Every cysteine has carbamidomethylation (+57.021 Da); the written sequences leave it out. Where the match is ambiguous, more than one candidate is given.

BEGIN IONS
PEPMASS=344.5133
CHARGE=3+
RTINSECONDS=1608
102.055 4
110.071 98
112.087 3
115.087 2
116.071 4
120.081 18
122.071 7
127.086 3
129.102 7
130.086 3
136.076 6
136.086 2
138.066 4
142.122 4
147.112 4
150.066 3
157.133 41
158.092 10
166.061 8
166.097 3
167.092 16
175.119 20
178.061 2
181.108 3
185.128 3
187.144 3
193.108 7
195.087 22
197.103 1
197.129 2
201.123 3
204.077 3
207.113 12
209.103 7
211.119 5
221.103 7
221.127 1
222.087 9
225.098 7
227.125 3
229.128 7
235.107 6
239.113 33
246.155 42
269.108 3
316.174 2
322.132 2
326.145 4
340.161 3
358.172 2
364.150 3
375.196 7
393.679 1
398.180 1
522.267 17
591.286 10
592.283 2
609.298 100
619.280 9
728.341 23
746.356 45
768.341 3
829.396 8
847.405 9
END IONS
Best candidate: ALTHSFEAR - 99%
Chemical formula: C45H70N14O14 | Mass error: -1.5 ppm | Residues whose order the peaks leave open: A1-L2
Assigned peaks:
- immonium E, 102.055
- immonium H, 110.071
- immonium R-NH3, 112.087
- immonium F, 120.081
- a2, 157.133
- y1-NH3, 158.092
- y1, 175.119
- b2, 185.128
- int(HS-CO), 197.103
- int(SF-CO), 207.113
- int(TH-CO), 211.119
- int(TH-H2O), 221.103
- int(HS), 225.098
- y2-NH3, 229.128
- int(SF), 235.107
- int(TH), 239.113
- y2, 246.155
- int(THS), 326.145
- y3-NH3, 358.172
- int(SFE), 364.150
- y3, 375.196
- y4, 522.267
- y5-H2O, 591.286
- y5, 609.298
- y6-H2O, 728.341
- y6, 746.356
- y7-H2O, 829.396
- y7, 847.405

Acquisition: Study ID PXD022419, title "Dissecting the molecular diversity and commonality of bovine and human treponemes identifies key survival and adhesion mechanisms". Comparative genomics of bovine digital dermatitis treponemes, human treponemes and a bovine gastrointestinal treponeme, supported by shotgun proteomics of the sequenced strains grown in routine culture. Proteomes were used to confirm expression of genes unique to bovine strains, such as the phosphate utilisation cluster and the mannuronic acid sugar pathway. The protease used was trypsin. Recorded on Q Exactive.